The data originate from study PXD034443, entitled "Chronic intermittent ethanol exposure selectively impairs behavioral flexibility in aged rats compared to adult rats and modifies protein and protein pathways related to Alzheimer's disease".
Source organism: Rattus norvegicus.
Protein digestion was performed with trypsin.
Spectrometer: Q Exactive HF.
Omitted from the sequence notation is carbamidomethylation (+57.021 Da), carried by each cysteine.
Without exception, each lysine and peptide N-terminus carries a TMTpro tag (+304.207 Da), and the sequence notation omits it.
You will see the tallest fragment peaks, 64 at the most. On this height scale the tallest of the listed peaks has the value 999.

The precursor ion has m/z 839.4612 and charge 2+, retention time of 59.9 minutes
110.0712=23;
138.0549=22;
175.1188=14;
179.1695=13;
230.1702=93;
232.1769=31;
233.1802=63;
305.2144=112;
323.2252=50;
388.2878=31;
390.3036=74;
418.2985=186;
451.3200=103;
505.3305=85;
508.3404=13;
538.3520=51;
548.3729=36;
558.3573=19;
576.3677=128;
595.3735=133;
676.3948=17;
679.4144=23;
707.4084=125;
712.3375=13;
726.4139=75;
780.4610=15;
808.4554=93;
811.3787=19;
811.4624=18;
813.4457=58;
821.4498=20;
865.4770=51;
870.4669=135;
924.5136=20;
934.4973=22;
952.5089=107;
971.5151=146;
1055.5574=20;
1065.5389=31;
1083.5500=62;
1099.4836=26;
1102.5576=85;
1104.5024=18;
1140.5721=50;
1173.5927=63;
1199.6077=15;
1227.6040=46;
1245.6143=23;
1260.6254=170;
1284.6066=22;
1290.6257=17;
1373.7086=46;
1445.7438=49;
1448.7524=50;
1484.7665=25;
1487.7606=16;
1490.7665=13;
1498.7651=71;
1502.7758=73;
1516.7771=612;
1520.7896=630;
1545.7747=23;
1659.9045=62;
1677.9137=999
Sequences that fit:
#1 LSAMTGSMGSK | confident, 99%
Molecular formula: C58[13C]14H126N14[15N]4O22S2; Calculated monoisotopic mass: 1676.9087 Da; Share of listed intensity explained: 60%; Species: Rattus norvegicus; Measured neutral mass: 1676.908 Da; Residues the ladder does not order: none
Peak labels: 451.3200 y1; 538.3520 y2; 595.3735 y3; 726.4139 y4; 813.4457 y5; 870.4669 y6; 971.5151 y7; 1102.5576 y8; 1173.5927 y9; 1260.6254 y10; 418.2985 b1; 505.3305 b2; 576.3677 b3; 707.4084 b4; 808.4554 b5; 865.4770 b6; 952.5089 b7; 1083.5500 b8; 1140.5721 b9; 1227.6040 b10; 558.3573 b3-H2O; 934.4973 b7-H2O; 1065.5389 b8-H2O; 390.3036 a1; 548.3729 a3; 679.4144 a4; 780.4610 a5; 924.5136 a7; 1055.5574 a8; 1199.6077 a10; 1677.9137 p; 305.2144 cleaved tag